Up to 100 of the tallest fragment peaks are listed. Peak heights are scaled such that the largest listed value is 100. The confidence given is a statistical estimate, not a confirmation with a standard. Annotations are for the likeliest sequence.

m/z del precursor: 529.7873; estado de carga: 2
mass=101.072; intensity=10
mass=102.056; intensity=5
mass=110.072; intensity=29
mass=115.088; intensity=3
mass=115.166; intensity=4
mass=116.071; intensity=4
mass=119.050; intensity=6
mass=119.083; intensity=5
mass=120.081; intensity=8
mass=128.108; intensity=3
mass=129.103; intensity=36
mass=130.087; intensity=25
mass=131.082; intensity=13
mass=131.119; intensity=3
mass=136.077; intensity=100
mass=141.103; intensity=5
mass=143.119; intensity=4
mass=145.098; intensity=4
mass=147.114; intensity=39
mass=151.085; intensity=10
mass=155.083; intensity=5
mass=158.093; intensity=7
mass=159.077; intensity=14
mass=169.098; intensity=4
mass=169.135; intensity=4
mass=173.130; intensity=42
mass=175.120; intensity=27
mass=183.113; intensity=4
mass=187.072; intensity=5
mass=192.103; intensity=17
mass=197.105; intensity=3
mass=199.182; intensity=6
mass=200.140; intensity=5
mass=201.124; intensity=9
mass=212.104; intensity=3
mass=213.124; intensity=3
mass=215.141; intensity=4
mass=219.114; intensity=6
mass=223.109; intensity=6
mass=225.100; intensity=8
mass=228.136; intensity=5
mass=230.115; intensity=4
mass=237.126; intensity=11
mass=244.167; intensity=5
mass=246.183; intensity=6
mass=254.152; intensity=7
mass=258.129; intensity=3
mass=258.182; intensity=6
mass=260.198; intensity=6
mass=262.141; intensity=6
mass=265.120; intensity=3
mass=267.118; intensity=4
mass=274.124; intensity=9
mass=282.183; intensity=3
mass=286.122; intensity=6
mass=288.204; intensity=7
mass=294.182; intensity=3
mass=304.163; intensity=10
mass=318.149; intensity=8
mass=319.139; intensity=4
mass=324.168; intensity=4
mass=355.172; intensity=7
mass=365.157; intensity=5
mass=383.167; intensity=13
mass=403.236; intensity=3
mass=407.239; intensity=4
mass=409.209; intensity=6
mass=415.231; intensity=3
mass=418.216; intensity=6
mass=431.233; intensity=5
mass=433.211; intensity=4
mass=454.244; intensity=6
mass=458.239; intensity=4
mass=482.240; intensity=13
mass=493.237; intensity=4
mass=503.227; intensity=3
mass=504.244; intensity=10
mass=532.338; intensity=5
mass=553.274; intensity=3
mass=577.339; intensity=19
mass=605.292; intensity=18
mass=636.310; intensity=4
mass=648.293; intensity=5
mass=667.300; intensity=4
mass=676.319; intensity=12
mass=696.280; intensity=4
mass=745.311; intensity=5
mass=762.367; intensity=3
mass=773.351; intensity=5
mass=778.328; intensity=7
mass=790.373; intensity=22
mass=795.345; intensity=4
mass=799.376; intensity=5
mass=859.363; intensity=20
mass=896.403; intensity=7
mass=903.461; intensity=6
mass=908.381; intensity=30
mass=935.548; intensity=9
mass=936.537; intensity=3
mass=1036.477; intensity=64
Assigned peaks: immonium H = 110.072 | y1-18 = 129.103 | y1-17 = 130.087 | a2 = 131.082 | immonium Y = 136.077 | y1 = 147.114 | b2 = 159.077 | internal VPG = 254.152 | y2 = 260.198 | internal PGY = 318.149 | internal SHV = 324.168 | a4 = 355.172 | b4-18 = 365.157 | b4 = 383.167 | y7^2 = 407.239 | internal PGYI = 431.233 | a5 = 454.244 | b5 = 482.240 | y5 = 577.339 | b7 = 636.310 | b8 = 799.376
Putative peptide: SASHVPGYIK
ID confidence: 0.99
PTMs: none; Theoretical neutral mass: 1057.5556 Da; Error: +4.2 ppm; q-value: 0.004; From protein: Trp99p (TRP99, A0A1D8PDN3); Location: 70-79; Species: Candida albicans; Observed mass: 1057.560 Da; Peptide ends: one end was not made by the enzyme

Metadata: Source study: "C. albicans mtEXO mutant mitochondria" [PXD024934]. Organism: Candida albicans. Isolated mitochondria; filter-aided sample preparation with trypsin digestion on 30 kDa spin filters; LC-MS/MS on an LTQ Orbitrap Elite. Conditions of this sample: material: isolated mitochondria; extract: FASP trypsin digest. Proteins were proteolysed with trypsin. Instrument: LTQ Orbitrap Elite (fragmentation by HCD).